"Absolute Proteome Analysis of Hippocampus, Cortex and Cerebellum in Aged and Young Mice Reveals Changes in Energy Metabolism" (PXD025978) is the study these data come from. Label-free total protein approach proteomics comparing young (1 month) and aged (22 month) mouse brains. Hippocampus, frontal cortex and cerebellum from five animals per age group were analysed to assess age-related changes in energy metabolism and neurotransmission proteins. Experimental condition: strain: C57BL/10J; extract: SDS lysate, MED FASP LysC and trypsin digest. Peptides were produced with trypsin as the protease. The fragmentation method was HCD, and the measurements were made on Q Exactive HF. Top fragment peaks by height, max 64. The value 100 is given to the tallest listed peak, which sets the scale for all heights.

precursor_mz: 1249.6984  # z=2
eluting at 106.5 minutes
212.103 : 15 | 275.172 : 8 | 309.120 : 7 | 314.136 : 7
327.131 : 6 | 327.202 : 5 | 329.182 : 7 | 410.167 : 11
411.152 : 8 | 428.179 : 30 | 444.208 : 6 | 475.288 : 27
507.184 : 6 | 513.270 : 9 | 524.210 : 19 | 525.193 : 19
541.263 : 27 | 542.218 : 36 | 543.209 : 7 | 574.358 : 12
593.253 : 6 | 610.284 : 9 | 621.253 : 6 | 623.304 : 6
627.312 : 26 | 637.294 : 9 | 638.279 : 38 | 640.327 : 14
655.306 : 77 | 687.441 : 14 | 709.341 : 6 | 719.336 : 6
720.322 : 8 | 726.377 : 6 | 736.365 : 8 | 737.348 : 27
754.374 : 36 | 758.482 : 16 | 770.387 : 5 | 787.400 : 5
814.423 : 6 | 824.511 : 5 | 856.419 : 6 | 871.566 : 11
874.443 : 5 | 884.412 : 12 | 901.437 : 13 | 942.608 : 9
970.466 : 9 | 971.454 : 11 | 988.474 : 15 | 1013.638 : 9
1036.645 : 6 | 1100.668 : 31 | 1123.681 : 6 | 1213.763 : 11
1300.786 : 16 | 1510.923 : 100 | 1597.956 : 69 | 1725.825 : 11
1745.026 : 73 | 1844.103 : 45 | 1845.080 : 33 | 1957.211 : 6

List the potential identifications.
NPDTNIVFSPLSISAALALVSLGAK
ID confidence: 0.95

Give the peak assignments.
y16 = 1510.923; b6 = 655.306; y18 = 1745.026; y17 = 1597.956; y19 = 1844.103; b6-NH3 = 638.279; b7 = 754.374; b5 = 542.218; y12 = 1100.668; b4 = 428.179; y5 = 475.288; b7-NH3 = 737.348; int. PDTNI = 541.263; a6 = 627.312; b5-NH3 = 525.193; b5-H2O = 524.210; y14 = 1300.786; y8 = 758.482; b2 = 212.103; b9 = 988.474; int. PDTNIV = 640.327; y7 = 687.441; b8 = 901.437; y6 = 574.358; b8-NH3 = 884.412; b9-NH3 = 971.454; b4-H2O = 410.167; y13 = 1213.763; y9 = 871.566; y10 = 942.608; y11 = 1013.638; b9-H2O = 970.466; b6-H2O = 637.294; y3 = 275.172; b7-H2O = 736.365; b4-NH3 = 411.152; int. PDT = 314.136; int. TNI = 329.182; b3-H2O = 309.120; a7 = 726.377; b3 = 327.131; int. DTNI = 444.208; int. NIV = 327.202